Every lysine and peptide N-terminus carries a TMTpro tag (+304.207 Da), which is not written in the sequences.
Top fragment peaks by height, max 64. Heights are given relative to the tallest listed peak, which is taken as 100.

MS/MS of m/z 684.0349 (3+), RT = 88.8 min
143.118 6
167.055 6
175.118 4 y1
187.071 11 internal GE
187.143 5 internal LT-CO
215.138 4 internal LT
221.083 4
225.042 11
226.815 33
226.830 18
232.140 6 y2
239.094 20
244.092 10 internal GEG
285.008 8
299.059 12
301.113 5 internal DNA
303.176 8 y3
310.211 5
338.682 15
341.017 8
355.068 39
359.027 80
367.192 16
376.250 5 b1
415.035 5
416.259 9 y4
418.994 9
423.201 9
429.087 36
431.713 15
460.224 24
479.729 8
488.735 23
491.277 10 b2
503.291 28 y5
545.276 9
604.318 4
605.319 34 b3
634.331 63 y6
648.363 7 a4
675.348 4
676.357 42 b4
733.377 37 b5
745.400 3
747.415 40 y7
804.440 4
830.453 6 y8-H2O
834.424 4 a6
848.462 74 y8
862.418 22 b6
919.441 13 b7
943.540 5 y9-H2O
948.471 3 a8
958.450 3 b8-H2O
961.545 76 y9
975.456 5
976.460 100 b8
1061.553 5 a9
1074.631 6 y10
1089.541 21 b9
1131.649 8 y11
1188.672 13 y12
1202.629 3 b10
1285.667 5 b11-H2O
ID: ADNAGEGGILTLMSLAGR, confident
Modified residues: only the fixed ones
Precursor error: -1.0 ppm
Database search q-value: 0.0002
Measured neutral mass: 2049.083 Da
Residues the ladder does not order: none

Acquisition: Cleavage enzyme: trypsin. Mass spectrometer used: Orbitrap Fusion Lumos.